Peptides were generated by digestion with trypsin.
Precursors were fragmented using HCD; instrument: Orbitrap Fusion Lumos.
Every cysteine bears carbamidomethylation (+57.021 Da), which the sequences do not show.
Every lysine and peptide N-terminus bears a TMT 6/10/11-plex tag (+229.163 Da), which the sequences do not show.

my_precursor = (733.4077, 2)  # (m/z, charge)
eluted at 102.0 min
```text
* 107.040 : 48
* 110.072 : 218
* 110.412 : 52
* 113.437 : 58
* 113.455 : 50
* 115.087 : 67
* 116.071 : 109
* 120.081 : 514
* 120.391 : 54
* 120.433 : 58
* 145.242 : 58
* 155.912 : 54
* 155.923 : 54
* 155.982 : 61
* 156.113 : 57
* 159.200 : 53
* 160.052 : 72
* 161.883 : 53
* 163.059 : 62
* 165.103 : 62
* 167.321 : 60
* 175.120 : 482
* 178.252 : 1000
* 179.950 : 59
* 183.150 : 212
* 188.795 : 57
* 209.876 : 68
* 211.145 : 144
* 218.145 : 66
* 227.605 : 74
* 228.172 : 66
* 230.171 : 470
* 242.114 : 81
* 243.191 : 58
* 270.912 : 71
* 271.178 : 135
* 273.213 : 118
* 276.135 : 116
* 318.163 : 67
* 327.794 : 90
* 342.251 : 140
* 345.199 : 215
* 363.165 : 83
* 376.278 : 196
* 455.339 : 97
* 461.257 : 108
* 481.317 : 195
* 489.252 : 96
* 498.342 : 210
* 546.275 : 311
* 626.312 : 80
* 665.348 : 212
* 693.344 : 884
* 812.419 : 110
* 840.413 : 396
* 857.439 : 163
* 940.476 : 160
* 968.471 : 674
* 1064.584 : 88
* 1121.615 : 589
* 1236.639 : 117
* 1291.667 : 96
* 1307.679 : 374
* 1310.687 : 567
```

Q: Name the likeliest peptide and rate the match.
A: DGSGFFQPLLR
Confidence in the match: 99%

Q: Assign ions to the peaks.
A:
* 120.081 = imm(F)
* 175.120 = y1
* 183.150 = internal PL-28
* 211.145 = internal PL
* 230.171 = intact tag
* 271.178 = y2-17
* 276.135 = internal FQ
* 345.199 = b1
* 461.257 = a3
* 481.317 = y4-17
* 489.252 = b3
* 498.342 = y4
* 546.275 = b4
* 665.348 = a5
* 693.344 = b5
* 812.419 = a6
* 840.413 = b6
* 940.476 = a7
* 968.471 = b7
* 1064.584 = y9
* 1121.615 = y10